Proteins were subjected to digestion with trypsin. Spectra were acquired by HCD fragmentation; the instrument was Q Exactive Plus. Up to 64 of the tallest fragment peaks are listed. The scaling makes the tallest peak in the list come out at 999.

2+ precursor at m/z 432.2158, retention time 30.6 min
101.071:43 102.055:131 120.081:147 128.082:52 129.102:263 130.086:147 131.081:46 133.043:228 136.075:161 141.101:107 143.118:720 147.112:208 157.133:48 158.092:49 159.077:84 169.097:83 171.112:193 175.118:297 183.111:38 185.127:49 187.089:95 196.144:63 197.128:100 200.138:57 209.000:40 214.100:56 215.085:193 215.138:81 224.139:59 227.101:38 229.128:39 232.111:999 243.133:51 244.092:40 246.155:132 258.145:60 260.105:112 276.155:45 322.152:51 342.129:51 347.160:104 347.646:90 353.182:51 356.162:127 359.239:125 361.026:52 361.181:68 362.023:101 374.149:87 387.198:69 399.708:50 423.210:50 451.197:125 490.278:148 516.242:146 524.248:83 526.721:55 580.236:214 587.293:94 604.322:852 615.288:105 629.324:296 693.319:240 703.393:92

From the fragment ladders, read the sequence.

Neutral precursor mass: 862.417 Da, from m/z 432.2158 at charge 2+.

The y series is read from the C-terminus and starts from water plus a proton (19.018):
y1 175.118: +156.100 = R
y2 246.155: +71.037 = A
y3 359.239: +113.084 = L/I
y4 490.278: +131.039 = M
y5 604.322: +114.044 = N
y6 703.393: +99.071 = V
The whole peptide (MH+) lies 160.03 above the last y ion, matching C(+57.02)

b series, N-terminal residue first, counted from a proton (1.007):
b2 260.105: +259.098 = a gap that fits C(+57.02) + V, or M + Q (order open)
b3 374.149: +114.044 = N

The spectrum matches C(+57.02)VNMIAR, whose calculated mass is 862.415 Da. Note that the steps do not separate L from I.

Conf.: 0.99
Fragment annotation:
y1+	175.118
y2+	246.155
y3+	359.239
y4+	490.278
y5+	604.322
y6+	703.393
b2+	260.105
b3+	374.149
y1-NH3+	158.092
y2-NH3+	229.128
y5-NH3+	587.293
a1+	133.043
a2+	232.111
parent-H2O++	423.210